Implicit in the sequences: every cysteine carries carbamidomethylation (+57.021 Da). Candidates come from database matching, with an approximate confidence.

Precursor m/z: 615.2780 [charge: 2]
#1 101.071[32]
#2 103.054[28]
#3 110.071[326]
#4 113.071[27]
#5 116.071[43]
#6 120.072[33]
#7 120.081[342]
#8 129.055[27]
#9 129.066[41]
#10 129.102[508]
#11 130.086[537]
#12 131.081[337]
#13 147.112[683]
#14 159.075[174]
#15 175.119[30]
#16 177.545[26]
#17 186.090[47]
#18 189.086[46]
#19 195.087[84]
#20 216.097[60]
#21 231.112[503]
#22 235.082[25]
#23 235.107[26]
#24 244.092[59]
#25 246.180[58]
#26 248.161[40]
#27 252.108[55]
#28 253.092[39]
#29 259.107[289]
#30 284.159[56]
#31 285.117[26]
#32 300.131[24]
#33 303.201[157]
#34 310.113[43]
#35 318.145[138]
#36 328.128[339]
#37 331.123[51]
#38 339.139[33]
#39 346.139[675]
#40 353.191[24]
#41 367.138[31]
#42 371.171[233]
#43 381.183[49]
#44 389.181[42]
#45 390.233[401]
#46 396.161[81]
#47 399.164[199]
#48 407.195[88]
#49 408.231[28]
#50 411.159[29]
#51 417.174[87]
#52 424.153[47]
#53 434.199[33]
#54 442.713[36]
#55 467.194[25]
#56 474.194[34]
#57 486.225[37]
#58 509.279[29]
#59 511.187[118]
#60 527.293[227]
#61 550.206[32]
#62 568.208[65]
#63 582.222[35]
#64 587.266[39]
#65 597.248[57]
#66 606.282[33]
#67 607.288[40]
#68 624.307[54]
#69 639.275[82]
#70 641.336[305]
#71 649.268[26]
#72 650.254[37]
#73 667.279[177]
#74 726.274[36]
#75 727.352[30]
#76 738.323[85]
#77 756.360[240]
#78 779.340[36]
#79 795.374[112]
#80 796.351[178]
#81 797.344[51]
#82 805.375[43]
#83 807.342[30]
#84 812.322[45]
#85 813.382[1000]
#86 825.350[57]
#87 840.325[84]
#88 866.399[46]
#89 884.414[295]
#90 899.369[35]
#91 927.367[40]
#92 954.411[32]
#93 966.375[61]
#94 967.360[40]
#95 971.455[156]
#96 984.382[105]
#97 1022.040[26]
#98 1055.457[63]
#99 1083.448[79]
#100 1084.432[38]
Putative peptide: (pyro)-QFSAGDNHSGVK - 99%
Modifications: cyclisation to pyroglutamate on the N-terminus | Chemical formula: C52H76N16O19 | Monoisotopic mass: 1228.5473 Da | Error: -4.7 ppm | Intensity explained: 81% | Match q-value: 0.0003 | Protein: Sushi domain-containing protein 5 (SUSD5, O60279) | Observed mass: 1228.541 Da | Order not fixed by the main ion series: Q1-F2
Ion assignments: [(101.07, "Q immonium"), (110.07, "H immonium"), (120.08, "F immonium"), (129.07, "internal-AG"), (129.10, "y1-H2O"), (130.09, "y1-NH3"), (131.08, "internal-SA-CO"), (147.11, "y1"), (159.08, "internal-SA"), (216.10, "internal-SAG"), (231.11, "a2"), (235.11, "internal-FS"), (244.09, "internal-AGD"), (246.18, "y2"), (252.11, "internal-NH"), (259.11, "b2"), (303.20, "y3"), (318.15, "a3"), (328.13, "b3-H2O"), (331.12, "internal-SAGD"), (339.14, "internal-NHS"), (346.14, "b3"), (367.14, "internal-DNH"), (389.18, "a4"), (390.23, "y4"), (396.16, "internal-NHSG"), (399.16, "b4-H2O"), (407.20, "y8^2+"), (417.17, "b4"), (424.15, "internal-GDNH"), (434.20, "y9-NH3^2+"), (442.71, "y9^2+"), (474.19, "b5"), (486.23, "y10^2+"), (509.28, "y5-H2O"), (527.29, "y5"), (606.28, "precursor-H2O^2+"), (624.31, "y6-NH3"), (641.34, "y6"), (756.36, "y7"), (795.37, "y8-H2O"), (796.35, "y8-NH3"), (813.38, "y8"), (840.33, "b8"), (866.40, "y9-H2O"), (884.41, "y9"), (927.37, "b9"), (966.38, "b10-H2O"), (967.36, "b10-NH3"), (971.46, "y10"), (984.38, "b10"), (1055.46, "a11"), (1083.45, "b11")]

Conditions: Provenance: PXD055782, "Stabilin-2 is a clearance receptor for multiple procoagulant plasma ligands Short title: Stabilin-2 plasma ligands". The sample comes from Homo sapiens. The proteins underwent trypsin digestion. Acquired on Q Exactive with HCD.